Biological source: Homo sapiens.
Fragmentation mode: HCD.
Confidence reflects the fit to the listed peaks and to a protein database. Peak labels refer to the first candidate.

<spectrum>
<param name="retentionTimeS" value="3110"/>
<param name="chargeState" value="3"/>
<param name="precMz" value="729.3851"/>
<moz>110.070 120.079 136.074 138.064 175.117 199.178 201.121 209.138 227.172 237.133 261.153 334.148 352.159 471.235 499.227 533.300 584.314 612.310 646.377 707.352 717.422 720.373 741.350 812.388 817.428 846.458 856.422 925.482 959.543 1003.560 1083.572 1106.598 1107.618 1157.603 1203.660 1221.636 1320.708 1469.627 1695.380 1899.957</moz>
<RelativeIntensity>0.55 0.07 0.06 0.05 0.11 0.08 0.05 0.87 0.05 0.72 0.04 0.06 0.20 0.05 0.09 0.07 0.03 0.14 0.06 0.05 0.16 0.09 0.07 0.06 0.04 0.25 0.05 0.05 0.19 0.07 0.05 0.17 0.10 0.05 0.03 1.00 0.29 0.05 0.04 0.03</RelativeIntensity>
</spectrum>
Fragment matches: 175.117 (y1); 533.300 (y5); 646.377 (y6); 717.422 (y7); 846.458 (y8); 959.543 (y9); 1106.598 (y10); 1221.636 (y11); 1320.708 (y12); 720.373 (y13-H2O++); 201.121 (int. IS); 209.138 (int. HV-CO); 237.133 (int. HV); 352.159 (int. HVD); 499.227 (int. HVDF); 110.070 (immonium H); 120.079 (immonium F)
Candidates:
1) [+42.0106]-QPDFAKHVDFLEAISSALR: 90%
PTMs: acetylation on the N-terminus
Elemental formula: C99H152N26O30
Share of listed intensity explained: 79%
Bonds covered: 9 of 18
From protein: HEAT repeat-containing protein 3 (HEATR3, Q7Z4Q2)
Location: 502-520
Measured neutral mass: 2185.133 Da
Residues whose order the peaks leave open: Q1-H7, S15-L18